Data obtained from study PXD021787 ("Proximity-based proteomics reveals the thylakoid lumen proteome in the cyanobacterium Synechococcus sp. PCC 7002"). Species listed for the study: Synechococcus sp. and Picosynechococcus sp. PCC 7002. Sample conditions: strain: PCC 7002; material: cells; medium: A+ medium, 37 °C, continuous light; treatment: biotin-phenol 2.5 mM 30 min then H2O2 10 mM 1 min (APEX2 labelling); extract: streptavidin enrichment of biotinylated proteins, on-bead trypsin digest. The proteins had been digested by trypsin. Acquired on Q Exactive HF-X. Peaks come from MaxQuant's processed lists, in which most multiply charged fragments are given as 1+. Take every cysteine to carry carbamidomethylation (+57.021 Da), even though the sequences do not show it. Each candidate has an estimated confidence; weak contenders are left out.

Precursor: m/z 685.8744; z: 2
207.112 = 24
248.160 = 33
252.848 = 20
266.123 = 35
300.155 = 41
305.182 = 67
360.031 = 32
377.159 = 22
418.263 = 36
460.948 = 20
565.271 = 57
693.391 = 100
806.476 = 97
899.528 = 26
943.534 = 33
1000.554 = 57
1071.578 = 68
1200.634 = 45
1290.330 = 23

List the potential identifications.
GIEAGHIFQLGTK, probability 99%

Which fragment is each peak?
248.160 → y(2)
305.182 → y(3)
418.263 → y(4)
693.391 → y(6)
806.476 → y(7)
943.534 → y(8)
1000.554 → y(9)
1200.634 → y(11)
300.155 → b(3)
565.271 → b(6)
266.123 → int. AGH

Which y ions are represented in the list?
y2, y3, y4, y6, y7, y8, y9 and y11.

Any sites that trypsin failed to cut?
Zero missed sites.

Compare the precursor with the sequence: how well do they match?
Calculation gives m/z 685.8750, hence an error of -0.8 ppm.

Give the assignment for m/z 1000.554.
The ion observed at m/z 1000.554 is y(9). It represents the last 9 residues (GHIFQLGTK), charge 1+.